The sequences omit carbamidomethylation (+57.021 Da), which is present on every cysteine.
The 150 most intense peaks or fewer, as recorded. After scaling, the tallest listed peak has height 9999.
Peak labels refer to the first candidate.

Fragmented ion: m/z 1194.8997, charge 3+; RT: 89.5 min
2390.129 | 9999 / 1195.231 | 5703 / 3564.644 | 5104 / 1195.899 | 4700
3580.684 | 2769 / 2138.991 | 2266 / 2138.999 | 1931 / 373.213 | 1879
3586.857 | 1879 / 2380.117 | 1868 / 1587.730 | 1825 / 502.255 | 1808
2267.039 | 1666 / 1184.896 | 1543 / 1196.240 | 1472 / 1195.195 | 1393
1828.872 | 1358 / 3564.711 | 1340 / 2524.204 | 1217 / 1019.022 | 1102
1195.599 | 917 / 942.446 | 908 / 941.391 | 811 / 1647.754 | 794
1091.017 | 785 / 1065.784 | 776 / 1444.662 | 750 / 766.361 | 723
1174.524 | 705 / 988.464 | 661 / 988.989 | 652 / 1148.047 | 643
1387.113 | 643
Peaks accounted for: 373.213 (y_3), 502.255 (y_4), 988.464 (y_20^2+), 1444.662 (b_13), 1587.730 (y_17), 1828.872 (y_19), 2138.999 (y_21), 2267.039 (y_22), 2380.117 (y_23), 2524.204 (y_25)
Interpretation: LFANYSESFGSLQYFQLGQGGSGNDTAAGLEPEK
How sure: 90%
Could also be: n/a
Elemental formula: C159H232N40O55
Mass error: +5.2 ppm
Matched intensity: 24%
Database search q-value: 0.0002
Residues whose order the peaks leave open: L1-F9, G10-S11, Q16-L17, G18-L30, P32-K34

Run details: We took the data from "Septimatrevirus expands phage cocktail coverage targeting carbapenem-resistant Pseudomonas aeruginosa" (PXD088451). enzyme=trypsin. MS used: timsTOF HT.